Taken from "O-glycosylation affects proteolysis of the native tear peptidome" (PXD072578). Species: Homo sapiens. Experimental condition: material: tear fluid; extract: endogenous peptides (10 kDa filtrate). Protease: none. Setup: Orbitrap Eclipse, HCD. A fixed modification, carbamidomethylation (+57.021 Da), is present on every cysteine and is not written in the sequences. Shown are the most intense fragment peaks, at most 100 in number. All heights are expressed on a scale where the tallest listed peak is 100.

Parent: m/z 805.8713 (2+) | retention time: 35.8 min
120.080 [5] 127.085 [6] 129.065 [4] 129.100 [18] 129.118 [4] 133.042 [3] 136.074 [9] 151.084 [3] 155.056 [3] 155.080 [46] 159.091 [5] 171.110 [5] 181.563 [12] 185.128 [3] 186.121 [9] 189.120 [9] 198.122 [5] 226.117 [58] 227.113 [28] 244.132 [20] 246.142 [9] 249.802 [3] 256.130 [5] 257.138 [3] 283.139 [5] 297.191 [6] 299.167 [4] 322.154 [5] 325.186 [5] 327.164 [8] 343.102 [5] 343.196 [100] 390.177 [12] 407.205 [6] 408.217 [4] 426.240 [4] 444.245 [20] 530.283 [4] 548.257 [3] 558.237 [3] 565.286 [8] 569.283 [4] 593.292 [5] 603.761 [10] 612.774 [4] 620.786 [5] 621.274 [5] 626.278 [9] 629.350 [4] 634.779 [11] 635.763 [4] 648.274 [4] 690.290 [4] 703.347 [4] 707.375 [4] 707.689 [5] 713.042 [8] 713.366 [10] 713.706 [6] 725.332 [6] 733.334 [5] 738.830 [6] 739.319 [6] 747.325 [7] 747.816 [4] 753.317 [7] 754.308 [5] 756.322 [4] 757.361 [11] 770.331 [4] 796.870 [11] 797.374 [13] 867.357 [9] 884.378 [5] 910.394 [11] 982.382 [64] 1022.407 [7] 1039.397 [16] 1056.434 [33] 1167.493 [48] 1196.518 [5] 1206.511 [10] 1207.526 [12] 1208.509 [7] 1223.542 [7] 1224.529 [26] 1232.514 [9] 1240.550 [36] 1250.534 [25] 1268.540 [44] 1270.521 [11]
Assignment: SRYWCNDGKTPGAV 0.99
Modifications: only the fixed ones; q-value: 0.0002; From protein: Lysozyme C (LYZ, P61626); Position in protein: 79-92; Observed mass: 1609.728 Da; Order taken from the database: S1-Y3
Matched peaks:
189.120: y(2)
246.142: y(3)
343.196: y(4)
444.245: y(5)
629.350: y(7)
407.205: b(3)
593.292: b(4)
753.317: b(5)
867.357: b(6)
982.382: b(7)
1039.397: b(8)
1167.493: b(9)
1268.540: b(10)
634.779: b(10)++
747.325: b(13)++
171.110: y(2)-H2O
325.186: y(4)-H2O
426.240: y(5)-H2O
227.113: b(2)-NH3
390.177: b(3)-NH3
1250.534: b(10)-H2O
738.830: b(13)-NH3++
565.286: a(4)
1240.550: a(10)
796.870: precursor-H2O++
797.374: precursor-NH3++
127.085: PG-CO internal
129.065: GA internal
155.080: PG internal
186.121: GK internal
226.117: PGA internal
256.130: TPG internal
327.164: TPGA internal
133.042: imm C(cam)
136.074: imm Y
159.091: imm W